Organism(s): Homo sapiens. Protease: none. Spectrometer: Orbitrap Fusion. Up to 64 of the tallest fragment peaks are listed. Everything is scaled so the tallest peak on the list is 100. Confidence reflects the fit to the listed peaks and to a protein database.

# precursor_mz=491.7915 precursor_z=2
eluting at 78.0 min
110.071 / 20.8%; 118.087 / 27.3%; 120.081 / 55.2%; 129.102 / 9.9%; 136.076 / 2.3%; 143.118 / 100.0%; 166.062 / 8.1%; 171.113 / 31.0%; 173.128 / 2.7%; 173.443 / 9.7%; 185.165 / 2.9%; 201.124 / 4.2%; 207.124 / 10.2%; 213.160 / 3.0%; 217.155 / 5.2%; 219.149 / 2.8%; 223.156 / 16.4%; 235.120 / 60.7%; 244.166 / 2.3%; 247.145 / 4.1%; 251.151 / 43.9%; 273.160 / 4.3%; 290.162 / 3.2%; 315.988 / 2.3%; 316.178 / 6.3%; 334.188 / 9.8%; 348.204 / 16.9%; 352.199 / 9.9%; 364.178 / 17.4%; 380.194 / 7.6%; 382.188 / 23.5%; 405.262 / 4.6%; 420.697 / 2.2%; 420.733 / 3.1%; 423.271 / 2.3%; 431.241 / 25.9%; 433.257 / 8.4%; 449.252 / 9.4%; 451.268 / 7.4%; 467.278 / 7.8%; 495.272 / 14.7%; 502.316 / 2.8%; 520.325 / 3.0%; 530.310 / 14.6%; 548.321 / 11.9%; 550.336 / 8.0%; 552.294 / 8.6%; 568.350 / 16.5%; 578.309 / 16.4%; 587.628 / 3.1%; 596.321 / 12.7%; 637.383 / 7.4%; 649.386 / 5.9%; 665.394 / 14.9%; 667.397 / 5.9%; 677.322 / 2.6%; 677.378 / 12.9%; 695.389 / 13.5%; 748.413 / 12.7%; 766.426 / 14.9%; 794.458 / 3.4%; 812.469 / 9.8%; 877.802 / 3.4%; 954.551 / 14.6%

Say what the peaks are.
143.118 (a2+) | 235.120 (internal-PH) | 120.081 (immonium F) | 251.151 (internal-HL) | 171.113 (b2+) | 118.087 (y1+) | 382.188 (internal-FPH) | 110.071 (immonium H) | 348.204 (internal-PHL) | 568.350 (y5+) | 223.156 (internal-HL-CO) | 766.426 (b7+) | 665.394 (y6+) | 495.272 (internal-FPHL) | 748.413 (b7-H2O+) | 548.321 (internal-PHLTV) | 207.124 (internal-PH-CO) | 352.199 (internal-HLT) | 334.188 (internal-HLT-H2O) | 812.469 (y7+) | 449.252 (internal-PHLT) | 552.294 (b5+) | 550.336 (y5-H2O+) | 451.268 (internal-HLTV) | 217.155 (y2+) | 201.124 (internal-TV) | 247.145 (internal-VF) | 794.458 (y7-H2O+) | 219.149 (internal-VF-CO) | 173.128 (internal-TV-CO)

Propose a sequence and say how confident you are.
AVFPHLTVV
Reliability: 99%

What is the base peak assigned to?
m/z 143.118 represents a2+, namely the first 2 residues (AV), charge 1+, minus CO.

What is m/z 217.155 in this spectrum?
At m/z 217.155 the ion is y2+, which denotes the last 2 residues (VV), charge 1+.

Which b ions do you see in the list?
b2, b5 and b7.